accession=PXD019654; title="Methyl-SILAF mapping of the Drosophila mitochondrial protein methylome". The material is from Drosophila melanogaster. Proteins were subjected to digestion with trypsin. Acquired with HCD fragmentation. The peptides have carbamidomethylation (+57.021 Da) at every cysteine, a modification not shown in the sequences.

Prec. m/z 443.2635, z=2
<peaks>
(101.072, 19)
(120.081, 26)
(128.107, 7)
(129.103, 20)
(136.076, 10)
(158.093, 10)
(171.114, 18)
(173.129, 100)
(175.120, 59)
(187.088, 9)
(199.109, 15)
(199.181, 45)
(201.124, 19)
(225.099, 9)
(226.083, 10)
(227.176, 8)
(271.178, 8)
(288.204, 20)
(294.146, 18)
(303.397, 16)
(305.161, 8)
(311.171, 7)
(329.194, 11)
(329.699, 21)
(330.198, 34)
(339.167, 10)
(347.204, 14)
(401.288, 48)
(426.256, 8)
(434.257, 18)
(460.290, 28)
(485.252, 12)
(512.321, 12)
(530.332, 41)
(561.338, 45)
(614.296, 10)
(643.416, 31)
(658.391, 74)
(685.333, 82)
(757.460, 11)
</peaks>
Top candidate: QNLELIR (confident, 99%)
PTMs: none
Molecular formula: C38H68N12O12
Precursor mass error: +5.1 ppm
Share of listed intensity explained: 31%
Backbone bonds with an ion: 6 of 6
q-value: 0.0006
Protein's organism: Drosophila melanogaster
Neutral mass: 884.512 Da
Order taken from the database: none
Peak annotations: 175.120 is y1, 288.204 is y2, 401.288 is y3, 530.332 is y4, 643.416 is y5, 757.460 is y6, 158.093 is y1-NH3, 271.178 is y2-NH3, 512.321 is y4-H2O, 225.099 is b2-H2O, 226.083 is b2-NH3, 339.167 is b3-NH3, 101.072 is a1, 434.257 is prec-H2O++